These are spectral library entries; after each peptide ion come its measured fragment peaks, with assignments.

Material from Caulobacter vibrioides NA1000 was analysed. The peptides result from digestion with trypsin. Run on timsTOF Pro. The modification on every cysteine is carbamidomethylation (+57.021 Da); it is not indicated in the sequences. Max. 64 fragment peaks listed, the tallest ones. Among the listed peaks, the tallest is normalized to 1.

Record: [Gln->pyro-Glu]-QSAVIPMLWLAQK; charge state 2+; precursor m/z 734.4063
1248.660 0.015
1205.651 0.019
1100.635 0.044 <y9 iso1>
1100.617 0.018
1099.666 0.015
1099.633 0.043 <y9>
1084.611 0.013
1010.525 0.014
986.546 1.000 <y8>
986.540 0.212
985.484 0.017
917.452 0.013
889.489 0.025 <y7>
841.411 0.031
840.445 0.035
823.453 0.024
818.392 0.014
814.446 0.026
812.441 0.017
773.390 0.017
758.456 0.031 <y6>
737.427 0.018
730.336 0.015
727.361 0.015
713.385 0.051
705.265 0.020
700.362 0.014
684.388 0.015
646.325 0.019
645.365 0.076 <y5>
641.355 0.026
613.345 0.017
612.353 0.016
611.699 0.016
572.363 0.025
566.797 0.024
554.566 0.029
550.818 0.061
550.305 0.047
545.261 0.022
529.259 0.017
515.302 0.019
510.307 0.016
496.555 0.022
493.774 0.084 <y8^2>
485.272 0.017 <y8-17^2>
482.260 0.122 <b5>
459.291 0.021 <y4>
454.266 0.157 <a5>
431.214 0.024
431.201 0.019
413.255 0.014 <int. LWL>
391.164 0.013
370.692 0.014
369.176 0.414 <b4>
363.707 0.049
345.213 0.017
341.180 0.342 <a4>
341.169 0.090
341.154 0.027
272.176 0.033
267.160 0.019
258.146 0.032 <y2-17>
258.138 0.057
Certainty: 99%

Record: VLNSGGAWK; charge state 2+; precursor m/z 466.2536
832.433 0.455 <y8>
820.363 0.091
789.282 0.167
759.398 0.127
758.246 0.091
749.395 0.179
742.372 0.086
733.365 0.117
720.328 0.144
719.374 0.182
719.347 1.000 <y7>
708.364 0.105
703.329 0.268
702.316 0.122 <y7-17>
693.269 0.115
691.469 0.177
691.302 0.093
688.354 0.153
655.268 0.115
653.288 0.086
651.254 0.091
648.339 0.091
636.300 0.110
624.291 0.175
611.233 0.098
605.308 0.452 <y6>
603.860 0.144
571.318 0.177
562.316 0.179
561.310 0.122
552.175 0.134
550.249 0.144
537.756 0.139
535.269 0.103
532.280 0.122
507.257 0.086
506.202 0.177
490.161 0.096
483.223 0.100
475.171 0.108
461.257 0.110 <y4>
460.245 0.117
459.192 0.093
448.211 0.132
431.204 0.177
416.121 0.187
410.187 0.122
405.225 0.249
404.224 0.129 <y3>
393.146 0.129
370.128 0.139
369.151 0.416
355.157 0.163
345.222 0.136
342.163 0.170
342.140 0.127
333.158 0.153
327.202 0.110 <b3>
321.113 0.112
320.149 0.191
311.099 0.134
311.080 0.170
281.072 0.112
213.156 0.321 <b2>
Certainty: 98%

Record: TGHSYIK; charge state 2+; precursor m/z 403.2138
704.372 0.534 <y6>
686.357 0.081 <y6-18>
647.346 0.550 <y5>
631.320 0.132
630.341 0.072
613.306 0.122
572.292 0.082
549.275 0.081
546.230 0.631 <b5>
528.255 0.097
528.220 1.000 <b5-18>
518.234 0.729 <a5>
511.238 0.108
510.292 0.818 <y4>
510.212 0.133
510.194 0.156
501.203 0.086
500.229 0.679
495.239 0.081
492.286 0.082 <y4-18>
483.233 0.095
473.251 0.271
455.246 0.100
455.168 0.085
445.183 0.309 <int. GHSY>
427.170 0.273
424.257 0.088
423.260 0.177 <y3>
423.241 0.071
417.189 0.113
417.163 0.087
416.156 0.071
415.183 0.083
399.181 0.074
388.160 0.297 <int. HSY>
383.167 0.836 <b4>
381.210 0.085
370.149 0.292 <int. HSY-18>
365.158 0.549 <b4-18>
365.149 0.506
360.167 0.070
359.152 0.088
355.178 0.072
355.169 0.115
355.160 0.100
353.697 0.077
340.148 0.157
340.135 0.447
338.144 0.081
321.127 0.099
320.129 0.092
315.671 0.072
306.666 0.071
296.136 0.556 <b3>
282.116 0.071
278.125 0.295 <b3-18>
274.094 0.106
251.097 0.093
251.089 0.099
225.096 0.257
224.110 0.224
223.111 0.179
223.104 0.179
216.076 0.091
Certainty: 99%